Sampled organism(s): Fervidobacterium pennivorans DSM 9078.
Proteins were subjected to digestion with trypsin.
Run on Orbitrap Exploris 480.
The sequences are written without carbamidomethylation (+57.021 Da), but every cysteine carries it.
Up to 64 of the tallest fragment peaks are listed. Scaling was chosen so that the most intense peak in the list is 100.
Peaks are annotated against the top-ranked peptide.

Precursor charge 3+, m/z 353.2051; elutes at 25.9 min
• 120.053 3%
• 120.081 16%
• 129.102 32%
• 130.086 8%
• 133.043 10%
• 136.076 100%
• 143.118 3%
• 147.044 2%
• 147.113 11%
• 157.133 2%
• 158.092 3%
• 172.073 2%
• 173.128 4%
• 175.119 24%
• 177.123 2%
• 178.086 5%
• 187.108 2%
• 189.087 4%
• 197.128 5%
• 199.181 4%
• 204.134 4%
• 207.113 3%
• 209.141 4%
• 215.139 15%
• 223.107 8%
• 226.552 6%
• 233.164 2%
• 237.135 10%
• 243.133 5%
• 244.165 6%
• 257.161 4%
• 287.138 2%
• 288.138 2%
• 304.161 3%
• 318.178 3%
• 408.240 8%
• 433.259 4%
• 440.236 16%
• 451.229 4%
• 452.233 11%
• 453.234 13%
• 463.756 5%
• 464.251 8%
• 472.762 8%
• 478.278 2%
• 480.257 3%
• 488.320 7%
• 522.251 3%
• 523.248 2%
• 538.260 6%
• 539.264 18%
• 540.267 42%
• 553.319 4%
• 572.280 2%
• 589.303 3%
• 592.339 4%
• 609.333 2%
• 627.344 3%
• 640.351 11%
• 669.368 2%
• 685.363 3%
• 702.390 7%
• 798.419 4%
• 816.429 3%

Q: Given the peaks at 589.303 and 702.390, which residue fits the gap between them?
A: The distance between the peaks is 113.087, which fits the residue mass of leucine or isoleucine (L/I), 113.084.

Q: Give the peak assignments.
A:
y1-H2O	129.102
a2	215.139
y1	147.113
y7²⁺	408.240
y8-NH3²⁺	464.251
y1-NH3	130.086
y8²⁺	472.762
y6	702.390
y8-H2O²⁺	463.756
b2	243.133
y2	204.134
y3	318.178
y5	589.303
y6-NH3	685.363
y5-NH3	572.280
y2-NH3	187.108

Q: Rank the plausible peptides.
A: IELIRDNGK (prob. 0.99)

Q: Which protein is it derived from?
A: Maltose/maltodextrin transport system permease protein (Ferpe_0983, H9UC50), residues 184 to 192.